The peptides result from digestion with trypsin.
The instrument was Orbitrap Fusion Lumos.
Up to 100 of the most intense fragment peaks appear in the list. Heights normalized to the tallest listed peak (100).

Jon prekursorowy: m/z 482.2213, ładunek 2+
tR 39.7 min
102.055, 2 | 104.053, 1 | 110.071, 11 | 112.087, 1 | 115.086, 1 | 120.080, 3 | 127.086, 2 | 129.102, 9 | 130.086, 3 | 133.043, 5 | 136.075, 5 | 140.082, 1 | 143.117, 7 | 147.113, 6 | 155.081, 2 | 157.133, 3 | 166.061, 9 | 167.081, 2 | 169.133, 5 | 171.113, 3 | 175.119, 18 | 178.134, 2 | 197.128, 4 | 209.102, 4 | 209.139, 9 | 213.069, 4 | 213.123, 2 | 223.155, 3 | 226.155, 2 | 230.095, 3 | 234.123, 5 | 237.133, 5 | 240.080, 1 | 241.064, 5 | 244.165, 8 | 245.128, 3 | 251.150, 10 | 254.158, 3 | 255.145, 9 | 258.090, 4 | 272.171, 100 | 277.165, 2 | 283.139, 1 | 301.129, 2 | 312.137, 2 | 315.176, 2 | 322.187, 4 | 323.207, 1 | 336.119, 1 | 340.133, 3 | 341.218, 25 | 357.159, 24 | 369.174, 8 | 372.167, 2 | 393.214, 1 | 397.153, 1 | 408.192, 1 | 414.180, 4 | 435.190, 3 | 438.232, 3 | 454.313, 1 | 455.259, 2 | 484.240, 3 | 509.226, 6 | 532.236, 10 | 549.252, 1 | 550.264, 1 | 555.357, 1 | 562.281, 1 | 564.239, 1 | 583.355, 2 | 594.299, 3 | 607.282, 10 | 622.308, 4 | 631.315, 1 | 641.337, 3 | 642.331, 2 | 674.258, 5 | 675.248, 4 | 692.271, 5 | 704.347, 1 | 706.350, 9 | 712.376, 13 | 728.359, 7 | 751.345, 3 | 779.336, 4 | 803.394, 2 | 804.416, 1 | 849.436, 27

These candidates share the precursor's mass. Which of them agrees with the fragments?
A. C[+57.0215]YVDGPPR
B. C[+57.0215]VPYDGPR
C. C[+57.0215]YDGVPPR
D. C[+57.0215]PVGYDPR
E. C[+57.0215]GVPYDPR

Option D.

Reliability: 99%
Peak assignments:
mz,ion
112.087,immonium R-NH3
133.043,a1
136.075,immonium Y
169.133,int PV-CO
175.119,y1
197.128,int PV
230.095,a2
240.080,b2-H2O
254.158,y2-H2O
255.145,y2-NH3
258.090,b2
272.171,y2
336.119,int GYD
357.159,b3
414.180,b4
435.190,int VGYD
532.236,int PVGYD
550.264,y4
607.282,y5
674.258,b6-H2O
692.271,b6
706.350,y6